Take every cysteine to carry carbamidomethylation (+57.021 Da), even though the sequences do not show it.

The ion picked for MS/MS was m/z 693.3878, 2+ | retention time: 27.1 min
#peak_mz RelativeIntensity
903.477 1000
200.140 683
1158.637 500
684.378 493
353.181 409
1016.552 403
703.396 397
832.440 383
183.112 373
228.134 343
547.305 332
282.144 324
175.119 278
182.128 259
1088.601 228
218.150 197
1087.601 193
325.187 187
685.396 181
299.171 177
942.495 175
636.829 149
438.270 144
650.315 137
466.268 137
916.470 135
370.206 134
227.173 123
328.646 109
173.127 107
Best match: QVAALGE(me)GVSLEAK
Chance of being right: 0.75
Alternatives: something unlisted (0.25)
Measured neutral mass: 1384.761 Da
Annotated peaks:
  903.477 y(9)
  200.140 a(2)
  1158.637 y(12)
  684.378 precursor-H2O++
  353.181 b(4)-NH3
  1016.552 y(10)
  703.396 y(7)
  228.134 b(2)
  547.305 y(5)
  282.144 b(3)-NH3
  1088.601 y(11) isotope
  218.150 y(2)
  1087.601 y(11)
  299.171 b(3)
  466.268 b(5)-NH3
  370.206 b(4)

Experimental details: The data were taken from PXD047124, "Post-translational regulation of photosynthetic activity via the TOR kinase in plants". The sample was obtained from Nicotiana benthamiana. The sample: material: leaf; treatment: biotin labelling; extract: streptavidin enrichment of biotinylated proteins. Digested with trypsin. These are HCD spectra acquired on Q Exactive.